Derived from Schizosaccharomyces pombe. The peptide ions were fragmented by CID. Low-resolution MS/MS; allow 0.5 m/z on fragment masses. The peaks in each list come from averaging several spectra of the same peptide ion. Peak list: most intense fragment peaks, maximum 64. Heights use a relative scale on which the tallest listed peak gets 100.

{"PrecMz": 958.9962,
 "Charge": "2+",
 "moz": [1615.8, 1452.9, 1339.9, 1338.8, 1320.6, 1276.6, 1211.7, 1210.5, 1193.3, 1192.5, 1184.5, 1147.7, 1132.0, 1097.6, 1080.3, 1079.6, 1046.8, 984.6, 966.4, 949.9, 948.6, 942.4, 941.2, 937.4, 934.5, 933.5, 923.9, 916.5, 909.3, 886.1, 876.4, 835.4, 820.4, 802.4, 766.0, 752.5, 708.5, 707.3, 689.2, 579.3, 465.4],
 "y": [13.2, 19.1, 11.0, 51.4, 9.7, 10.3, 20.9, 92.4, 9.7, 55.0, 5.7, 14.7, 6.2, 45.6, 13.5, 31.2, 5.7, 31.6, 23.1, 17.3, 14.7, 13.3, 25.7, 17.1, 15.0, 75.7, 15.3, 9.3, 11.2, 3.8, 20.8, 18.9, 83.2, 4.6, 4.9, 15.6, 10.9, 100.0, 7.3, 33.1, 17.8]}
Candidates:
  SLTPELETLLIQNPDSF - 99%
Modified residues: none
Explained intensity: 60%
Protein match: Uncharacterized oxidoreductase C30D10.05c (SPBC30D10.05c, O14351)
Residues the ladder does not order: S1-T3, P4-L6, T8-L9, P14-F17
Peak annotations: y6 707.3, y7 820.4, y8 933.5, b12 1338.8, b10 1097.6, y5 579.3, b9 984.6, b10-H2O 1079.6, b13 1452.9, y4 465.4, p-H2O²⁺ 949.9, b7-H2O 752.5, y8+i 934.5, y10 1147.7, y14 1615.8, b12+i 1339.9, y11 1276.6, y8-NH3 916.5, y6-H2O 689.2, y7-H2O 802.4